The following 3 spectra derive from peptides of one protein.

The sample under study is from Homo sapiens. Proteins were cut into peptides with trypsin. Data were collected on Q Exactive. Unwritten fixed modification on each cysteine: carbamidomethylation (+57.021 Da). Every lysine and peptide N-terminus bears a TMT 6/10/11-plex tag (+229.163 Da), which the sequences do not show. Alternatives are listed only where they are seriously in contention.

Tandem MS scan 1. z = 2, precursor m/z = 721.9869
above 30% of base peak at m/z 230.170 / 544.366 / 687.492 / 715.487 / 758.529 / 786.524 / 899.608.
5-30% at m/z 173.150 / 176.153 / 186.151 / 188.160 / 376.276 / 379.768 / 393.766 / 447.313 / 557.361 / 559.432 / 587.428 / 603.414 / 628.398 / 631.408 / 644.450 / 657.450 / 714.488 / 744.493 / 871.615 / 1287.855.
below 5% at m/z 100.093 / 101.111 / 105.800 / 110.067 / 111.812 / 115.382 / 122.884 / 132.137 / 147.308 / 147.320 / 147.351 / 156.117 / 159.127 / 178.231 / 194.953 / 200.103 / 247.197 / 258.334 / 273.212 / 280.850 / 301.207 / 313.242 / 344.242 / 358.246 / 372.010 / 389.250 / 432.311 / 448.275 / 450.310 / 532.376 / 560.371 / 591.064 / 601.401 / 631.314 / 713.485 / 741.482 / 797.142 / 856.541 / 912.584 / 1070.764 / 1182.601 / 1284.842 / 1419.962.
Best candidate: KGAAIPAK
Posterior probability: 99%
Close rivals: nothing close
Ions assigned:
230.17  whole tag
786.52  b4
544.37  y3
715.49  b3
758.53  a4
899.61  b5
687.49  a3
376.28  y1
871.62  a5
587.43  b1
559.43  a1
644.45  b2
657.45  y4
393.77  b4²⁺
447.31  y2
856.54  y7
450.31  b5²⁺
200.10  GAA internal

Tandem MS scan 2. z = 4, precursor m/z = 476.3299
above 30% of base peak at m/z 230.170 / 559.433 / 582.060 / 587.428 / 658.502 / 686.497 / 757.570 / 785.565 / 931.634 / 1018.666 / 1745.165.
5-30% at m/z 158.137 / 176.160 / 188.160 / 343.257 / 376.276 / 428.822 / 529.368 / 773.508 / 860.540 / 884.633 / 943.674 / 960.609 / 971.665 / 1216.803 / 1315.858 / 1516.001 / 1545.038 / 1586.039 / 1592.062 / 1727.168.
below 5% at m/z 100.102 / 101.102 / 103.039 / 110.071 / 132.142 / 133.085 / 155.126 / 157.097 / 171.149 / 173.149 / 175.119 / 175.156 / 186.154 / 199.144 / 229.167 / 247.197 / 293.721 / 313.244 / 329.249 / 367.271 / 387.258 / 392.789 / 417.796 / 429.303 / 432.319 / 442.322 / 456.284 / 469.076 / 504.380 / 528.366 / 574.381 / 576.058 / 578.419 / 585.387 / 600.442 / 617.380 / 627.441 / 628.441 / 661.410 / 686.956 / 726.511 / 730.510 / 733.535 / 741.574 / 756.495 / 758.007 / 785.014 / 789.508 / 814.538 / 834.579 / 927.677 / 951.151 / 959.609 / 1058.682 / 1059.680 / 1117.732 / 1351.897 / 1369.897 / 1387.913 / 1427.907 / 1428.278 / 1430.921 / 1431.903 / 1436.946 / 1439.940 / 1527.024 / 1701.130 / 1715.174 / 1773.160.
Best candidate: KVVVSPTKK
Posterior probability: 99%
Close rivals: nothing close
Ions assigned:
230.17  whole tag
785.57  b3
686.50  b2
658.50  a2
587.43  b1
1018.67  y5
931.63  y4
559.43  a1
757.57  a3
884.63  b4
971.67  b5
376.28  y1
1216.80  y7
943.67  a5
199.14  VV internal
171.15  VV-CO internal
1117.73  y6
367.27  y2²⁺
417.80  y3²⁺
585.39  b7²⁺
733.54  y2
1527.02  b8
834.58  y3

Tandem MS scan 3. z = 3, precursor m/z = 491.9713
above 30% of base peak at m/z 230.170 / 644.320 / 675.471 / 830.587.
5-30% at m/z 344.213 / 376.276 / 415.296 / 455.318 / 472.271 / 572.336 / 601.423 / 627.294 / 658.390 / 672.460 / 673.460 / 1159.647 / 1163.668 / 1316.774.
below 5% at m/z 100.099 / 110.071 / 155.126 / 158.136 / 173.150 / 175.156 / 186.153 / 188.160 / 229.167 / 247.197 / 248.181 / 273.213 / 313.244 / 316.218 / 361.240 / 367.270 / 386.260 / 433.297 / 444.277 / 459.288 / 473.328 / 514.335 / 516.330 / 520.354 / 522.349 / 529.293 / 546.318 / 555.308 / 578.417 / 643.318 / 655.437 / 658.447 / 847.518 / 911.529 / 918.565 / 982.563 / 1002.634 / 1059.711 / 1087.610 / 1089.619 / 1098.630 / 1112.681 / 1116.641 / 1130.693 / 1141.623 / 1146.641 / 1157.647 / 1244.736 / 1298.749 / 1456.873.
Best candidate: NQGDPKK
Posterior probability: 99%
Close rivals: nothing close
Ions assigned:
830.59  y3
644.32  b4
230.17  whole tag
376.28  y1
344.21  b1
455.32  PK internal
472.27  b2
627.29  b4-NH3
529.29  b3
316.22  a1
444.28  a2
1002.63  y5
1130.69  y6
1098.63  b6
367.27  y2²⁺
1112.68  y6-H2O

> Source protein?
Nucleolin (NCL, P19338).

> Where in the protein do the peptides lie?
NQGDPKK (10-16), KVVVSPTKK (63-71), KGAAIPAK (125-132).

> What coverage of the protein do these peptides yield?
24 of 710 residues; coverage 3%.